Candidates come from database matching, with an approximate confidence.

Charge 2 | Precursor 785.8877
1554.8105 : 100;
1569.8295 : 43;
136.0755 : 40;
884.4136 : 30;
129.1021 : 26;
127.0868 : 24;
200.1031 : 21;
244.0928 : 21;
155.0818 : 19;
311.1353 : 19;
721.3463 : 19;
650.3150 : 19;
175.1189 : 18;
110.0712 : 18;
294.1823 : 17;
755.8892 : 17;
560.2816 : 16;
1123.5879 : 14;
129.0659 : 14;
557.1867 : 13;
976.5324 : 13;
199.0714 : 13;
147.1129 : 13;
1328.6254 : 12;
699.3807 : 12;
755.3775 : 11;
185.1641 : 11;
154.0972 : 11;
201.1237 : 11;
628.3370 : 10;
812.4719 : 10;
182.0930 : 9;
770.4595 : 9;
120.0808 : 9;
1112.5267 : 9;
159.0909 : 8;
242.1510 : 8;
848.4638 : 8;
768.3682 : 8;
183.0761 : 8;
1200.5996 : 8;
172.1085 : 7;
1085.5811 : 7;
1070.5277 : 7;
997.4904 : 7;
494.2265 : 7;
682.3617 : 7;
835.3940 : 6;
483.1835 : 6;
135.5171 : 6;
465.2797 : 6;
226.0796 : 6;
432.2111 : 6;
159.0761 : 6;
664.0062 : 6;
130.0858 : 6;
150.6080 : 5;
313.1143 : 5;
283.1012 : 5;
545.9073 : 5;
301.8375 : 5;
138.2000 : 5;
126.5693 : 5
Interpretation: QAQDGC(cam)VLAYK(carb)FK, probability 0.90
Modifications: carbamidomethylation on C6 and carbamylation on K11; Formula: C69H107N19O21S; Calculated mass: 1569.7610 Da; Precursor mass error: -0.1 ppm; Bond coverage: 7 of 12; Measured neutral mass: 1569.761 Da; Order not fixed by the main ion series: Q1-A2, Q3-V7
Assignments: 147.1129: y1, 294.1823: y2, 465.2797: y3, 628.3370: y4, 699.3807: y5, 812.4719: y6, 200.1031: b2, 129.1021: y1-18, 130.0858: y1-17, 682.3617: y5-17, 182.0930: b2-18, 183.0761: b2-17, 311.1353: b3-17, 483.1835: b5-17, 172.1085: a2, 120.0808: imm. F, 136.0755: imm. Y

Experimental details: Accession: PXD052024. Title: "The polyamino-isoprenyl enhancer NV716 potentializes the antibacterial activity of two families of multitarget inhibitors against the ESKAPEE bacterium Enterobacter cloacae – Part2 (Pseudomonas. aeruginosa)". The analysed material came from Pseudomonas aeruginosa BWHPSA046. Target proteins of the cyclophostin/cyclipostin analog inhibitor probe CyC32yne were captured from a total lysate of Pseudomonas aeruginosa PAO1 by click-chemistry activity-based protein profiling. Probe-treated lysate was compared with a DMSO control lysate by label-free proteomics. The sample: strain: PAO1; material: total cell lysate; extract: streptavidin enrichment of desthiobiotin-clicked proteins. The digestion used trypsin. The mass spectrometer was Q Exactive Plus. Where isotope peaks gave a fragment's charge, it was converted to its singly charged m/z.